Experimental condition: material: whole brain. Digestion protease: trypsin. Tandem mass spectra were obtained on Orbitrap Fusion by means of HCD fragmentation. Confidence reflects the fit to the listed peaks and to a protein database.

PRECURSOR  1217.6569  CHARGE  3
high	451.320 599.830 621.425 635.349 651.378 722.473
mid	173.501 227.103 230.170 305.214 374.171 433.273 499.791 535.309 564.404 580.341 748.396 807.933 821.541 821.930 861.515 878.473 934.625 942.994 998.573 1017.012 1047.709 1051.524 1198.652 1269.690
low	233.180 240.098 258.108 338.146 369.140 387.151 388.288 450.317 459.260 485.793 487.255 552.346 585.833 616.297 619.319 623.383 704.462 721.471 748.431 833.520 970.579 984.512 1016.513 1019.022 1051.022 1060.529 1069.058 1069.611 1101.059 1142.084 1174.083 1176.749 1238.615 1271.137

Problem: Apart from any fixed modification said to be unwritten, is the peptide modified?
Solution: Yes, list a TMTpro tag on the N-terminus, oxidation on M15 and a TMTpro tag on K27.

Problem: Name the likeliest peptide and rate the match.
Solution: (tmtpro)-QFAPIHAEAPEFIEM(ox)SVEQEILVTGIK(tmtpro)
Reliability: 99%
Other possibilities: -

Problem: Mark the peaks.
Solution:
y4: 722.473
y1: 451.320
y3: 621.425
b3: 651.378
b8++: 599.830
b9++: 635.349
b5: 861.515
y5: 821.541
y6: 934.625
b9: 1269.690
b6++: 499.791
b11++: 748.396
b12++: 821.930
b1: 433.273
b7++: 535.309
b2: 580.341
internal PEF: 374.171
b6: 998.573
b8: 1198.652
b14++: 942.994
y2: 564.404
b13++: 878.473
y7: 1047.709
whole tag: 305.214
b16-NH3++: 1051.524
internal PE: 227.103
b15++ 13C: 1017.012
b7: 1069.611
a5: 833.520
internal EQ: 258.108
b16-H2O++: 1051.022
internal PEFIE: 616.297
b15++: 1016.513
internal PEFI: 487.255
b18++: 1174.083
internal EQ-H2O: 240.098
y8: 1176.749
internal EQE-H2O: 369.140
a6: 970.579
b17-NH3++: 1101.059
a3: 623.383
internal PIHAEA: 619.319
internal HAE: 338.146
b4: 748.431
y4-H2O: 704.462
a2: 552.346
internal EQE: 387.151

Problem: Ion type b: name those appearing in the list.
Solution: b1, b2, b3, b4, b5, b6, b7, b8, b9, b11, b12, b13, b14, b15 and b18.

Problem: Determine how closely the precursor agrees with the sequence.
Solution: The error is -2.0 ppm, given a calculated m/z of 1217.6594.